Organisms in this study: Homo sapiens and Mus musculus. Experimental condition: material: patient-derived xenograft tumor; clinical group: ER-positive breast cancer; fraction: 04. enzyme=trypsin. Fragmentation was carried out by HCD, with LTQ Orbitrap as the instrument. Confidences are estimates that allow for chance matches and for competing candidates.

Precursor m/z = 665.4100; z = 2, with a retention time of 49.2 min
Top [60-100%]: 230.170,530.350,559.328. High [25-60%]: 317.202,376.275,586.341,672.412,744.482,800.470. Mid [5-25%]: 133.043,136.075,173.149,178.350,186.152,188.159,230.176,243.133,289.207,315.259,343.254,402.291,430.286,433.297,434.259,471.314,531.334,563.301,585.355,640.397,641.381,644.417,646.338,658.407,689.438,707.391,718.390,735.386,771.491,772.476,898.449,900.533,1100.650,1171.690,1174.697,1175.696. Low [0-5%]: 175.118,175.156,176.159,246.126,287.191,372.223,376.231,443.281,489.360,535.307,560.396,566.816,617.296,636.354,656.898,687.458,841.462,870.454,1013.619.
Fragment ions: 376.28 -> y1, 489.36 -> y2, 560.40 -> y3, 744.48 -> y5, 343.25 -> b1, 471.31 -> b2, 586.34 -> b3, 841.46 -> b6, 315.26 -> a1, 656.90 -> p-NH3++, 230.17 -> intact tag
Potential peptides:
* [+229.1629]-LQDPSAIK[+229.1629], good
PTMs: a TMT 6/10/11-plex tag on the N-terminus and a TMT 6/10/11-plex tag on K8 | Formula: C54[13C]8H106N12[15N]2O17 | Error: -1.1 ppm | Share of listed intensity explained: 25% | Cleavages seen: 6 of 7 | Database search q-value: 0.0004 | From protein: Tumor necrosis factor alpha-induced protein 2 (TNFAIP2, Q03169) | Position in protein: 587-594 | Taxon: Homo sapiens | Observed mass: 1328.805 Da | Residues whose order the peaks leave open: P4-S5